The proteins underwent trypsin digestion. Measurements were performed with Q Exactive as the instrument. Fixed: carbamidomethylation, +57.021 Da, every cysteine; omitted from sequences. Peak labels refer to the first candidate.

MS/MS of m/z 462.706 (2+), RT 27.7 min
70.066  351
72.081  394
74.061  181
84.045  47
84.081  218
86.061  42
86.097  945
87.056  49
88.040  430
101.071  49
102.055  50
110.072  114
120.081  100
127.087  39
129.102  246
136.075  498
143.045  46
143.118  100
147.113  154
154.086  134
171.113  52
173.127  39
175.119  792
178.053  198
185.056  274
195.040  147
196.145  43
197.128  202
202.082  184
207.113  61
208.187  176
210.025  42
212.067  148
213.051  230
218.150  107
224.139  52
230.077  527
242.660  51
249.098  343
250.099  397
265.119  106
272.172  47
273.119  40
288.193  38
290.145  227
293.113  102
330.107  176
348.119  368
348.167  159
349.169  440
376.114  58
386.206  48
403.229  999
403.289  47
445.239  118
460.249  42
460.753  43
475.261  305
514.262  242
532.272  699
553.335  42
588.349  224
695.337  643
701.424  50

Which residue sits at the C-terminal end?
R, that is, arginine.

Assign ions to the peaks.
immonium E-18 = 84.045; immonium L/I = 86.097; immonium N = 87.056; a1 = 88.040; immonium E = 102.055; immonium Y = 136.075; y1 = 175.119; a2 = 202.082; b2-18 = 212.067; b2-17 = 213.051; b2 = 230.077; internal-YE-28 = 265.119; y2-17 = 273.119; y2 = 290.145; internal-YE = 293.113; b3-17 = 376.114; y3-17 = 386.206; y3 = 403.229; y4-18 = 514.262; y4 = 532.272; y5 = 695.337

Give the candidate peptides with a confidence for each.
DNYEIDR (99%)